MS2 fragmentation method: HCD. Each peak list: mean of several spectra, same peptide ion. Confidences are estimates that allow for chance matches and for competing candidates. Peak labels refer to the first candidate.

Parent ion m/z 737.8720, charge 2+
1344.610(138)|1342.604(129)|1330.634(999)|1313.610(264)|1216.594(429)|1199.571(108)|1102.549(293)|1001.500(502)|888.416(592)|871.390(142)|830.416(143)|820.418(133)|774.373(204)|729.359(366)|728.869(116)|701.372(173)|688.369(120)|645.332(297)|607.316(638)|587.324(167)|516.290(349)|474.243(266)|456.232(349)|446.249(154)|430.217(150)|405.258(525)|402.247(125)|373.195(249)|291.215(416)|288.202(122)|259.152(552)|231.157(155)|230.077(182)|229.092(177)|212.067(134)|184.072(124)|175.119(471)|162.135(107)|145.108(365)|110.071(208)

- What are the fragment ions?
  175.119  y1
288.202  y2
402.247  y3
516.290  y4
645.332  y5
774.373  y6
888.416  y7
1001.500  y8
1102.549  y9
1216.594  y10
259.152  b1
373.195  b2
474.243  b3
587.324  b4
701.372  b5
830.416  b6
871.390  y7-NH3
1199.571  y10-NH3
456.232  b3-H2O
231.157  a1
446.249  a3
728.869  parent-H2O++
729.359  parent-NH3++
229.092  int(NN)
145.108  intact tag

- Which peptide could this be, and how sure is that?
  (itraq4)-NNTLNEENNLR (99%)

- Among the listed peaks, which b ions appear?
  b1, b2, b3, b4, b5 and b6.

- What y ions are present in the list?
  y1, y2, y3, y4, y5, y6, y7, y8, y9 and y10.

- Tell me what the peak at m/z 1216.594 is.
  The peak at m/z 1216.594 comes from y10, that is, the last 10 residues (NTLNEENNLR), charge 1+.